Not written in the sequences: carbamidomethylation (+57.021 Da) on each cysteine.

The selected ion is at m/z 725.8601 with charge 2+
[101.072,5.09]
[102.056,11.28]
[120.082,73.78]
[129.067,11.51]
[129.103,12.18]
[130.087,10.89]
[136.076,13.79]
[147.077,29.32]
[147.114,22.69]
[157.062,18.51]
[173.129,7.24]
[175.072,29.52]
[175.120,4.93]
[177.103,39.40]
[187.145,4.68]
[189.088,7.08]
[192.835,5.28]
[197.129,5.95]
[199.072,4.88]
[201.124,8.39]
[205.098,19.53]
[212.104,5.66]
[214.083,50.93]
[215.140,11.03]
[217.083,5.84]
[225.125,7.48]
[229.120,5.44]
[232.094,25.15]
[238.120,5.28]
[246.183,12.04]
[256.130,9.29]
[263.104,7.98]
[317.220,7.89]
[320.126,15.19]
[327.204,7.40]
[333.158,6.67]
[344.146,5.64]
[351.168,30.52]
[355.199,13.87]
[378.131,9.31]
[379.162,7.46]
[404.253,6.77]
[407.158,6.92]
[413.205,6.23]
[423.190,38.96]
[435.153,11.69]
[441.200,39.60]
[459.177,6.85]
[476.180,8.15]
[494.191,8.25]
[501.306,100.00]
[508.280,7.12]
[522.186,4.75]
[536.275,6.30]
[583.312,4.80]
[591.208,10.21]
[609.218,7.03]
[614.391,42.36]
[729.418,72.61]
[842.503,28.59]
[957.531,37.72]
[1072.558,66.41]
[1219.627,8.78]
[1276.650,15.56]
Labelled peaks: y1 +K at 147.114 | y2 +V at 246.183 | y3 +A at 317.220 | y4 +S at 404.253 | y5 +P at 501.306 | y6 +L at 614.391 | y7 +D at 729.418 | y8 +I at 842.503 | y9 +D at 957.531 | y10 +D at 1072.558 | y11 +F at 1219.627 | y12 +G at 1276.650 | b2 +SS at 175.072 | b3 +G at 232.094 | b4 +F at 379.162 | b5 +D at 494.191 | b6 +D at 609.218 | y1-H2O at 129.103 | y1-NH3 at 130.087 | b2-H2O at 157.062 | b3-H2O at 214.083 | b5-H2O at 476.180 | b6-H2O at 591.208 | a2 at 147.077 | a4 at 351.168 | int GF-CO at 177.103 | int DI-CO at 201.124 | int GF at 205.098 | int DI at 229.120 | int PSA-H2O at 238.120 | int PSA at 256.130 | int FD at 263.104 | int GFD at 320.126 | int DDI at 344.146 | int PSAV at 355.199 | int FDD at 378.131 | int SGFD at 407.158 | int DLPS at 413.205 | int GFDD at 435.153 | int DDID at 459.177 | imm F at 120.082
Proposed sequence: SSGFDDIDLPSAVK
Assignment confidence: very high, 99%
Other contenders: none
Modified residues: none; Precursor mass error: +4.8 ppm; Bond coverage: 12 of 13; Stretches of unproven order: none

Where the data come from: The sample derives from Homo sapiens. Recorded for this sample: material: saliva; clinical group: healthy; fraction: 4. The fragmentation method was HCD.